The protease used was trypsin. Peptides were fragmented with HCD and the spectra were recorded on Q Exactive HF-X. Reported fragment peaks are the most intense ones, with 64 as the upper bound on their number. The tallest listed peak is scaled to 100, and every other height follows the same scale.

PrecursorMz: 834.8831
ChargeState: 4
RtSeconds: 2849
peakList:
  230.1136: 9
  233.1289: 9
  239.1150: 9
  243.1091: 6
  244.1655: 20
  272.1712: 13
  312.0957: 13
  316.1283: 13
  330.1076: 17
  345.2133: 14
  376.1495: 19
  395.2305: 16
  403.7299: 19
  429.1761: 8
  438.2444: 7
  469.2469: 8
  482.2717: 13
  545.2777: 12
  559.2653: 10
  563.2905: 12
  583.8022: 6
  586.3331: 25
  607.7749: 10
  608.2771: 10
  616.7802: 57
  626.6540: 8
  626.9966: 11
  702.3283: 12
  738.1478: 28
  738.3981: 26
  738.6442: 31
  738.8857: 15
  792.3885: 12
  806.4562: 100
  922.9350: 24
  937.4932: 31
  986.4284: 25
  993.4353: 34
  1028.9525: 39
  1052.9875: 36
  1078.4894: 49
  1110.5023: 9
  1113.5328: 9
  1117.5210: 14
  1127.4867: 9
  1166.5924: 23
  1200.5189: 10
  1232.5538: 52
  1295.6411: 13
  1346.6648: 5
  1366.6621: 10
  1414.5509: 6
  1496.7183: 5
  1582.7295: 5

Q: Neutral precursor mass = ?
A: The expression (m/z − 1.00728) × 4 evaluates to 3335.503 Da.

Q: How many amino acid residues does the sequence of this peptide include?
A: The peptide is 29 residues long.

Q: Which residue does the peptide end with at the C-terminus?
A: Lysine [K].

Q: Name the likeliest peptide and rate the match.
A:
1) KTHAKDGESYDPYDFSEAETQMPQVHTPK 99%

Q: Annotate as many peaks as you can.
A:
internal-TQ 230.1136
y4-NH3++ 233.1289
internal-TH 239.1150
y2 244.1655
y3 345.2133
internal-YDP 376.1495
y7++ 403.7299
b4 438.2444
y8++ 469.2469
y4 482.2717
b10++ 559.2653
internal-PQVHT 563.2905
y10++ 583.8022
b11-H2O++ 607.7749
b11-NH3++ 608.2771
b11++ 616.7802
y18+++ 702.3283
b7 738.3981
y7 806.4562
y16++ 922.9350
y8 937.4932
y18++ 1052.9875
y19++ 1110.5023
b10 1117.5210
b20-H2O++ 1127.4867
y10 1166.5924
b21++ 1200.5189
b11 1232.5538
y11 1295.6411
y12 1366.6621
y14 1582.7295

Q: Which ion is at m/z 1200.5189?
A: Assignment for m/z 1200.5189: b21++, i.e. the first 21 residues (KTHAKDGESYDPYDFSEAETQ), charge 2+.

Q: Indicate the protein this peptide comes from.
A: DNA replication licensing factor MCM3 (Mcm3, P25206), residues 693 to 721.

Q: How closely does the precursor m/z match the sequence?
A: Taking 834.8833 as the calculated m/z, the error equals -0.2 ppm.

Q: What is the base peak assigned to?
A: The peak at m/z 806.4562 is the ion y7, which here means the last 7 residues (PQVHTPK), charge 1+.